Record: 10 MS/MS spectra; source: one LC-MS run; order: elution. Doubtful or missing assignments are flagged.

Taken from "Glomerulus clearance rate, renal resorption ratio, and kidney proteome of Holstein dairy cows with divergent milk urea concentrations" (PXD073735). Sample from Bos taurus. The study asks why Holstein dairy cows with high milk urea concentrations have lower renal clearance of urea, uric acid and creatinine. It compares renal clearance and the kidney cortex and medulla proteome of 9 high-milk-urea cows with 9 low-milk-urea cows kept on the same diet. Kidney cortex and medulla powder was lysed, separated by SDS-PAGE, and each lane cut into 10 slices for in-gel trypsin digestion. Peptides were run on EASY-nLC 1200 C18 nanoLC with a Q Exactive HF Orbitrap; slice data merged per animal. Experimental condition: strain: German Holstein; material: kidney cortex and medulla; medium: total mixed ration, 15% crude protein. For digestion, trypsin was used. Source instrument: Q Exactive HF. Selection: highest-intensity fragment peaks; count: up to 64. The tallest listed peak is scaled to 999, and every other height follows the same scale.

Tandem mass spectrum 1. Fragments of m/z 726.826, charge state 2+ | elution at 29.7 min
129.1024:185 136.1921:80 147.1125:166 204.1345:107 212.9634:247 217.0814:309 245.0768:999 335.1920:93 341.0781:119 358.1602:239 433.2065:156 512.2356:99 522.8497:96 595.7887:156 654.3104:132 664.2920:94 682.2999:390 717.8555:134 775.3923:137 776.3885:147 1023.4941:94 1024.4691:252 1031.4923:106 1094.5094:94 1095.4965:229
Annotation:
  129.1024 y1-H2O
  147.1125 y1
  204.1345 y2
  217.0814 a2
  245.0768 b2
  358.1602 b3
  433.2065 y4
  512.2356 b5-H2O
  595.7887 y11-H2O^2+
  776.3885 y7
  1024.4691 y9
  1095.4965 y10
Ranking:
#1 DEIATM[+15.9949]ETINN[+0.9840]GK, 0.90
#2 DEIATM[+15.9949]ETIN[+0.9840]NGK, 0.10
Chemical formula: C58H97N15O26S; Monoisotopic mass: 1451.6450 Da; Protein match: 4-trimethylaminobutyraldehyde dehydrogenase (ALDH9A1, Q2KJH9)

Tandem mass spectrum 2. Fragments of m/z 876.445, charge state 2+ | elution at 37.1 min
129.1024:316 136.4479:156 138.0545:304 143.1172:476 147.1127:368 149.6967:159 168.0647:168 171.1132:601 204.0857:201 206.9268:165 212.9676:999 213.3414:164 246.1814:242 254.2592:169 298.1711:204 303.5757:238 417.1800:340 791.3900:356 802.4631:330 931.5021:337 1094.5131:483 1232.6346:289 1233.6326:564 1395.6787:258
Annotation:
  129.1024 y1-H2O
  143.1172 a2
  147.1127 y1
  171.1132 b2
  246.1814 y2
  802.4631 y7
  931.5021 y8
  1232.6346 y11
  1233.6326 y11 isotope
  1395.6787 y12
Ranking:
#1 AVANYDSVEEGEKIVK selected as M+1, 0.60
#2 AVAN[+0.9840]YDSVEEGEKIVK, 0.30

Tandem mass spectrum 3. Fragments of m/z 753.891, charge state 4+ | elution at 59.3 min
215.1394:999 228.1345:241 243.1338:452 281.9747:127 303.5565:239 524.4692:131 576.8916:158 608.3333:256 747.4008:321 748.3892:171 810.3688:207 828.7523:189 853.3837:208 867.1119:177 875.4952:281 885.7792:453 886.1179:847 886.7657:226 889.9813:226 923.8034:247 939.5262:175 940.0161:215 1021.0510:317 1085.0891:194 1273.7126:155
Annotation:
  215.1394 a2
  243.1338 b2
  747.4008 y7
  875.4952 y8
  885.7792 y24^3+
  886.1179 y24^3+ isotope
  889.9813 y16^2+
  939.5262 y17^2+
  1021.0510 y18^2+
  1085.0891 y19^2+
  1273.7126 y12
Ranking:
#1 EIIGN[+0.9840]GEQQYVYVKDGDIIKTEGATLR selected as M+2, 0.85
Chemical formula: C132H212N34O46; Monoisotopic mass: 3009.5295 Da; Protein match: Endoribonuclease LACTB2 (LACTB2, Q1LZ83)

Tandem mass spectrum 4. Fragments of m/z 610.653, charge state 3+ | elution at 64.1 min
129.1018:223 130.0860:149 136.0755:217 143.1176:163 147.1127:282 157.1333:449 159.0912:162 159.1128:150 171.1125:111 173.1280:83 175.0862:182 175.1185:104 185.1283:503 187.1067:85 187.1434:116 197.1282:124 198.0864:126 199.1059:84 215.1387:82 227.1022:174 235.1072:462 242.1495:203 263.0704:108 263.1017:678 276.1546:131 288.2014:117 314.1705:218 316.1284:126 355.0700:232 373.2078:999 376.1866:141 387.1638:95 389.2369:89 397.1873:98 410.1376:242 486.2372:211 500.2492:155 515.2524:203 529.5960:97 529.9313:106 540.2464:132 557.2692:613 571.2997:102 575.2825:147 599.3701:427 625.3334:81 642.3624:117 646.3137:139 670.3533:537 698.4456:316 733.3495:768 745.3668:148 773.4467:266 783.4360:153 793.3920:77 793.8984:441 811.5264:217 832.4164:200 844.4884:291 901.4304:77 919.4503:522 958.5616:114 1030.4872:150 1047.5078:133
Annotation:
  129.1018 y1-H2O
  130.0860 y1-NH3
  143.1176 int VA-CO
  147.1127 y1
  157.1333 a2
  159.0912 imm. W
  171.1125 int VA
  185.1283 b2
  187.1067 y3^2+
  199.1059 int PE-CO
  227.1022 int PE
  242.1495 int IQ
  276.1546 y2
  314.1705 b3
  316.1284 int EW
  373.2078 y3
  387.1638 int AEW
  486.2372 int AEWV
  500.2492 b4
  515.2524 y9-H2O^2+
  557.2692 y4-H2O
  575.2825 y4
  642.3624 a6
  646.3137 y5
  670.3533 b6
  733.3495 y6
  783.4360 b7
  832.4164 y7
  901.4304 y8-H2O
  919.4503 y8
  1030.4872 y9-NH3
  1047.5078 y9
Ranking:
#1 LAEWVAIQSVSAW[+15.9949]PEK, 0.90
Chemical formula: C85H128N20O25; Monoisotopic mass: 1828.9360 Da; Protein match: Cytosolic non-specific dipeptidase (CNDP2, Q3ZC84)

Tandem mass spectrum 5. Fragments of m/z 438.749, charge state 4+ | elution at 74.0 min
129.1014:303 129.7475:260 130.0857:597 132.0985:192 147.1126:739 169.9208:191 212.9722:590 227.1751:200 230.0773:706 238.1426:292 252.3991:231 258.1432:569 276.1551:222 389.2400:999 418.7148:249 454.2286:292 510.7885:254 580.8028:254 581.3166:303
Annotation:
  129.1014 y1-H2O
  130.0857 y1-NH3
  147.1126 y1
  227.1751 int LL
  230.0773 b2
  258.1432 y2-H2O
  276.1551 y2
  389.2400 y3
  418.7148 b7^2+
  454.2286 b8^2+
  580.8028 b11-H2O^2+
Ranking:
#1 DNLDKLHALASALLEK selected as M+1, 0.90
Chemical formula: C77H131N21O25; Monoisotopic mass: 1749.9625 Da; Protein match: SPG7 matrix AAA peptidase subunit, paraplegin (SPG7, A0ABI0NNW9)

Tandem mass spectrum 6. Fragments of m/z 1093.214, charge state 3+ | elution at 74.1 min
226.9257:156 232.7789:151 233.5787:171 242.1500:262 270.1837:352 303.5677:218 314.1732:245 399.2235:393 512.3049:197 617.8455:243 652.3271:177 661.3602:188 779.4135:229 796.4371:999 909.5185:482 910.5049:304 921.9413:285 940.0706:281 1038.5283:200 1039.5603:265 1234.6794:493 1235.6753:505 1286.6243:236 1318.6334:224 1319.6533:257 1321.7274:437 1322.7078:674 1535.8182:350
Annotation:
  242.1500 int LQ
  270.1837 b3
  314.1732 int AEL
  399.2235 b4
  512.3049 b5
  617.8455 y11^2+
  661.3602 y12^2+
  779.4135 y7-NH3
  796.4371 y7
  909.5185 y8
  1234.6794 y11
  1235.6753 y11 isotope
  1286.6243 y23-CH4SO^2+
  1318.6334 y23^2+
  1321.7274 y12
  1535.8182 y14
Ranking:
#1 VVAELQAGM[+15.9949]C[+71.0371]FINNYN[+0.9840]VSPVELPFGGYKK selected as M+2, 0.55
#2 VVAELQAGM[+15.9949]C[+71.0371]FINN[+0.9840]YNVSPVELPFGGYKK selected as M+2, 0.15
#3 VVAELQAGM[+15.9949]C[+71.0371]FIN[+0.9840]NYNVSPVELPFGGYKK selected as M+2, 0.15
Protein match: 4-trimethylaminobutyraldehyde dehydrogenase (ALDH9A1, Q2KJH9)

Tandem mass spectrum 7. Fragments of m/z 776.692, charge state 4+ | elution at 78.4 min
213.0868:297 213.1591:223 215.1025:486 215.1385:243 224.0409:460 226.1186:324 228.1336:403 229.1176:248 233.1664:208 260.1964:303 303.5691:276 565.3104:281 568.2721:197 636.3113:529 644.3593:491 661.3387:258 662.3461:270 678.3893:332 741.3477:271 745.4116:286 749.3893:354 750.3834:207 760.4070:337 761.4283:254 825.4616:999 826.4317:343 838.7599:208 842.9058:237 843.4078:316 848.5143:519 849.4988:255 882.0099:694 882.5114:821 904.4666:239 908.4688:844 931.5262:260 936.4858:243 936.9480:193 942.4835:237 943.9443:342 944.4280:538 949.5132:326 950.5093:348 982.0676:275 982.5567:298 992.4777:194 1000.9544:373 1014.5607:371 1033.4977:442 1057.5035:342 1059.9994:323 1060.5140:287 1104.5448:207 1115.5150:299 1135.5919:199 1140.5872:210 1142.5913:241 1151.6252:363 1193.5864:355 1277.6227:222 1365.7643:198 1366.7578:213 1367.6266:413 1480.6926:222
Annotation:
  260.1964 y2
  662.3461 b12-NH3^2+
  761.4283 y15^2+
  825.4616 y17^2+
  882.0099 y18^2+
  882.5114 y18^2+ isotope
  931.5262 y19^2+
  982.0676 y20^2+
  1014.5607 y10
  1151.6252 y11
  1365.7643 y13
  1366.7578 y13 isotope
Ranking:
#1 VVLKN[+0.9840]KDDQVTVIGAGVTLHEALAAADLLK selected as M+1, 0.60
#2 VVLKNKDDQ[+0.9840]VTVIGAGVTLHEALAAADLLK selected as M+1, 0.15
#3 VVLKNKDDQVTVIGAGVTLHEALAAADLLK selected as M+2, 0.10
Protein match: Transketolase (TKT, Q6B855)

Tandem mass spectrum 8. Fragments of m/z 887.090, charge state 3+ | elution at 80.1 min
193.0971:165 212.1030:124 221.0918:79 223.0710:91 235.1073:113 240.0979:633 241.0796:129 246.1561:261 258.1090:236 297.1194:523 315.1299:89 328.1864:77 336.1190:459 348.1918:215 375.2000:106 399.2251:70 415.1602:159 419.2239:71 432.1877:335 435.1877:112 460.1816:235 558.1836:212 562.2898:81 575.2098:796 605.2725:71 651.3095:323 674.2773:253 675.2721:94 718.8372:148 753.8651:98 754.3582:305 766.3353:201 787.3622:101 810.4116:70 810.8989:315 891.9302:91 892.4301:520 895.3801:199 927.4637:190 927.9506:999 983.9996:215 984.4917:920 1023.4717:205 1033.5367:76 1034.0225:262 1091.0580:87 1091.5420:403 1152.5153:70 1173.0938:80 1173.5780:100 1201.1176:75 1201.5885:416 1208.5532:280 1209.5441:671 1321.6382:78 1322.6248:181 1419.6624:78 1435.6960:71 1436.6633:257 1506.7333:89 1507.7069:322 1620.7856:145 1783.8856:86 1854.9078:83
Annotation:
  193.0971 int GY-CO
  221.0918 int GY
  235.1073 int AY
  240.0979 b2-H2O
  241.0796 b2-NH3
  246.1561 y2
  258.1090 b2
  297.1194 b3-H2O
  315.1299 b3
  328.1864 int DVI
  336.1190 int GYD
  348.1918 int IAY
  375.2000 y3
  399.2251 int DVIA
  435.1877 int GYDV
  460.1816 b4-H2O
  575.2098 b5-H2O
  605.2725 y10^2+
  651.3095 y5
  674.2773 b6-H2O
  675.2721 b6-NH3
  718.8372 y12^2+
  754.3582 y13^2+
  766.3353 y6
  787.3622 b7-H2O
  810.8989 y14^2+
  892.4301 y15^2+
  895.3801 y7
  927.9506 y16^2+
  984.4917 y17^2+
  1023.4717 y8
  1034.0225 y18^2+
  1091.5420 y19^2+
  1152.5153 y9
  1201.5885 y21^2+
  1209.5441 y10
  1322.6248 y11
  1436.6633 y12
  1507.7069 y13
  1620.7856 y14
  1854.9078 y16
Ranking:
#1 EQGYDVIAYLANIGQ[+0.9840]KEDFEEAR, 0.99
Chemical formula: C117H175N29O42; Monoisotopic mass: 2658.2449 Da; Protein match: Argininosuccinate synthase (ASS1, P14568)

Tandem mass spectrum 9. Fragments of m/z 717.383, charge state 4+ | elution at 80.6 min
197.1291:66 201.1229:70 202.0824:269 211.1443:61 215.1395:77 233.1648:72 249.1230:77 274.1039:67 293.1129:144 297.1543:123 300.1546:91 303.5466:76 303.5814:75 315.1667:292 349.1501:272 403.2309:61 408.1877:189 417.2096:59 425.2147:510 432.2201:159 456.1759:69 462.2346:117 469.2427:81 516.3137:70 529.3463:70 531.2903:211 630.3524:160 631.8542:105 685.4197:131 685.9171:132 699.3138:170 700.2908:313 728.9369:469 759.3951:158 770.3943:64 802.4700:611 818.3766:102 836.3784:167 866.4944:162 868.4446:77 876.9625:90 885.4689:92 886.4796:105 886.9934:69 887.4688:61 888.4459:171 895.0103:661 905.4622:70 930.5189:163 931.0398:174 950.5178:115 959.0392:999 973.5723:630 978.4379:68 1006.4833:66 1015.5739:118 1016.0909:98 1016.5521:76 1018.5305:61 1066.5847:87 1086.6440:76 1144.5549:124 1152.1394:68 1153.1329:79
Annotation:
  197.1291 int TL-H2O
  201.1229 int SL
  202.0824 b2
  211.1443 int PL
  215.1395 int TL
  249.1230 int FT
  274.1039 int TGD
  297.1543 b3-H2O
  315.1667 b3
  403.2309 y3
  462.2346 b4
  516.3137 y4
  685.4197 y11^2+
  685.9171 y11^2+ isotope
  728.9369 y12^2+
  802.4700 y13^2+
  836.3784 b8
  866.4944 y14^2+
  895.0103 y15^2+
  950.5178 y17-NH3^2+
  959.0392 y17^2+
  1006.4833 b10
  1015.5739 y18^2+
  1152.1394 y21^2+
Ranking:
#1 NSLFTGDTLGAGQFSFQRPLLVLIDR selected as M+1, 0.99
Chemical formula: C130H205N35O38; Monoisotopic mass: 2864.5185 Da; Protein match: Sec1 family domain-containing protein 1 (SCFD1, A0AAA9RXC4)

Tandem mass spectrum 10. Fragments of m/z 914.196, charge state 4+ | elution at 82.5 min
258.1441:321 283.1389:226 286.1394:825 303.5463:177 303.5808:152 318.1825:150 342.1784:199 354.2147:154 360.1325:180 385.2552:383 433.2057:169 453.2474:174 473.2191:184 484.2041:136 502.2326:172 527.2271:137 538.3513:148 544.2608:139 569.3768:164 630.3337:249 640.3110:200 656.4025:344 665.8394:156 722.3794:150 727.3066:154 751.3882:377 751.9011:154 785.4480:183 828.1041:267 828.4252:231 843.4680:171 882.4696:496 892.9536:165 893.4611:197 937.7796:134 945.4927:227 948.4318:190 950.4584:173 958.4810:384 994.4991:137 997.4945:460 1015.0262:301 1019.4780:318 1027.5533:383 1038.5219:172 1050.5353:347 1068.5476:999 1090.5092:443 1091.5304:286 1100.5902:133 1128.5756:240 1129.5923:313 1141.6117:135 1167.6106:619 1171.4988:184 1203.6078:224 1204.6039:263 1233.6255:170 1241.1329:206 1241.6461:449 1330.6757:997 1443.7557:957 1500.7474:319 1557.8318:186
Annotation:
  258.1441 a3
  283.1389 int PQG
  286.1394 b3
  318.1825 y5-NH3^2+
  342.1784 int NNI
  360.1325 int MNN
  433.2057 b4
  473.2191 int IMNN
  502.2326 b5-H2O
  538.3513 y4
  665.8394 y11^2+
  722.3794 y12^2+
  882.4696 y7
  892.9536 y15^2+
  893.4611 y15^2+ isotope
  958.4810 y16^2+
  997.4945 y8
  1015.0262 y17^2+
  1050.5353 y18^2+
  1068.5476 y9
  1128.5756 y20^2+
  1167.6106 y10
  1171.4988 b11
  1241.1329 y22^2+
  1330.6757 y11
  1443.7557 y12
Ranking:
#1 DGIFSESSFNSPQGVAIMNNIIYVADTENHLIR selected as M+2, 0.45
#2 DGIFSESSFNSPQ[+0.9840]GVAIMNNIIYVADTENHLIR selected as M+1, 0.25
#3 DGIFSESSFN[+0.9840]SPQGVAIMNNIIYVADTENHLIR selected as M+1, 0.20
Protein match: NHL repeat-containing protein 2 (NHLRC2, A4IF69)